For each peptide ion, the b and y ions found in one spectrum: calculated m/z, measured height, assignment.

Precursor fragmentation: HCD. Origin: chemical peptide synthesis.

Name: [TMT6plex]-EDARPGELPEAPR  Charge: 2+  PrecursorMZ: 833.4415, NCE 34
175.119; 1400 y1+
272.172; 800 y2+
343.209; 3300 y3+
359.213; 500 b1+
474.240; 2099 b2+
545.277; 300 b3+
561.307; 500 y10++
569.304; 300 y5+
596.825; 9999 y11++
597.819; 300 b9++
654.339; 1400 y12++
662.341; 600 b10++
682.388; 1500 y6+
697.859; 600 b11++
701.378; 1200 b4+
746.386; 400 b12++
811.431; 400 y7+
965.505; 2300 y9+
984.495; 900 b7+
1097.579; 300 b8+
1192.643; 500 y11+
1323.674; 900 b10+

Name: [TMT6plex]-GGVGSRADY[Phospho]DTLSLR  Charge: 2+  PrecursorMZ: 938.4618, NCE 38
175.119; 8500 y1+
287.192; 1100 b1+
288.203; 1800 y2+
344.213; 1400 b2+
375.235; 1999 y3+
443.282; 1800 b3+
465.254; 1200 b8++
488.319; 1700 y4+
500.303; 1000 b4+
587.335; 500 b5+
589.367; 9999 y5+
644.282; 1400 b10++
645.298; 400 y10++
704.394; 300 y6+
743.436; 1300 b6+
795.370; 1000 y14++
814.473; 500 b7+
851.406; 800 b14++
929.500; 5497 b8+
947.423; 2300 y7+
1062.450; 500 y8+
1133.487; 1100 y9+
1287.557; 1500 b10+
1289.589; 600 y10+
1701.805; 400 b14+

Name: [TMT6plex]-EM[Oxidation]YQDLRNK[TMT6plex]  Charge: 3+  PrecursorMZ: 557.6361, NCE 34
359.213; 200 b1+
376.276; 200 y1+
380.256; 9999 y4++
490.319; 300 y2+
912.397; 500 b5+

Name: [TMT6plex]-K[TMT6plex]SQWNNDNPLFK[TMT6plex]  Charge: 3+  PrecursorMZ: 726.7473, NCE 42
294.218; 500 b1++
337.734; 1200 b2++
376.276; 8998 y1+
401.763; 3701 b3++
494.803; 1500 b4++
523.344; 9999 y2+
551.824; 2500 b5++
587.428; 2600 b1+
608.846; 1500 b6++
636.428; 3200 y3+
666.359; 5200 b7++
674.460; 800 b2+
723.380; 2600 b8++
733.481; 5497 y4+
771.907; 300 b9++
802.519; 1500 b3+
847.524; 1200 y5+
962.551; 200 y6+
988.598; 300 b4+
1076.594; 400 y7+
1102.641; 500 b5+
1216.684; 200 b6+
1331.711; 400 b7+
1445.754; 300 b8+

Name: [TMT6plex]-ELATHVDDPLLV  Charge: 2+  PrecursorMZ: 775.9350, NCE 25
231.170; 300 y2+
440.758; 200 b6++
441.307; 1400 y4+
498.272; 500 b7++
555.785; 3501 b8++
604.311; 2199 b9++
644.382; 200 b4+
660.854; 9999 b10++
717.396; 8700 b11++
781.441; 300 b5+
880.509; 600 b6+
995.536; 400 b7+
1110.563; 1899 b8+
1320.700; 100 b10+

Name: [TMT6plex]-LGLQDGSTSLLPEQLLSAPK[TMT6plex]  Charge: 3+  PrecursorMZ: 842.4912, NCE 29
343.254; 300 b1+
376.276; 1100 y1+
473.328; 9999 y2+
513.360; 200 b3+
544.366; 2400 y3+
606.363; 600 y9++
631.398; 4399 y4+
641.418; 300 b4+
662.906; 200 y10++
744.482; 2600 y5+
756.445; 600 b5+
813.467; 400 b6+
857.566; 800 y6+
900.499; 400 b7+
985.624; 300 y7+
1001.547; 400 b8+
1088.578; 900 b9+
1114.667; 100 y8+
1201.663; 2900 b10+
1211.720; 2500 y9+
1314.747; 9999 b11+
1540.842; 300 b13+
1668.901; 100 b14+

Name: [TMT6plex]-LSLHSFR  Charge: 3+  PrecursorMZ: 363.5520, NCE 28
175.119; 1700 y1+
273.643; 3899 y4++
322.187; 1200 y2+
330.185; 100 y5++
340.718; 800 b4++
343.254; 1500 b1+
373.701; 300 y6++
384.234; 400 b5++
409.219; 9999 y3+
430.286; 7699 b2+
457.768; 100 b6++
543.370; 5898 b3+
546.278; 2500 y4+
659.362; 100 y5+
746.394; 400 y6+

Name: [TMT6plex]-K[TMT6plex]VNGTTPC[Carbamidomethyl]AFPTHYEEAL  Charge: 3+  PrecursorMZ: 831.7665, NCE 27
479.808; 1250 b5++
530.332; 5000 b6++
658.873; 1875 b8++
694.392; 5000 b9++
717.822; 625 y12++
761.346; 1250 y6+
767.926; 9999 b10++
816.453; 1250 b11++
866.976; 3125 b12++
935.506; 625 b13++
959.447; 1875 y8+
1059.656; 1250 b6+
1434.636; 625 y12+

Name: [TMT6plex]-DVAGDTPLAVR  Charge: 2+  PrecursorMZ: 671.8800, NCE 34
175.119; 3300 y1+
274.187; 300 y2+
345.197; 3200 b1+
444.266; 1899 b2+
515.303; 1300 b3+
555.361; 700 y5+
572.324; 400 b4+
656.409; 9799 y6+
687.351; 9999 b5+
771.436; 300 y7+
788.399; 2900 b6+
828.457; 1100 y8+
899.495; 1899 y9+
998.536; 2500 b8+
1069.573; 1300 b9+
1168.641; 900 b10+

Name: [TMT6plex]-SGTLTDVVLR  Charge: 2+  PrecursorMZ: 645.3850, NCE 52
175.119; 9999 y1+
288.203; 1500 y2+
317.202; 2099 b1+
374.224; 1600 b2+
387.271; 800 y3+
475.271; 5800 b3+
486.340; 3701 y4+
588.355; 2199 b4+
601.367; 300 y5+
689.403; 900 b5+
702.414; 100 y6+
804.430; 6601 b6+
815.499; 100 y7+
903.498; 200 b7+
973.568; 100 y9+

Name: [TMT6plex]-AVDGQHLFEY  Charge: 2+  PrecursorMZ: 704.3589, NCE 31
182.081; 100 y1+
301.207; 200 b1+
311.124; 100 y2+
400.276; 200 b2+
419.224; 9999 b6++
475.766; 4199 b7++
515.303; 1200 b3+
549.301; 1700 b8++
572.324; 400 b4+
613.822; 1899 b9++
700.383; 7299 b5+
708.335; 200 y5+
837.442; 1500 b6+
950.526; 400 b7+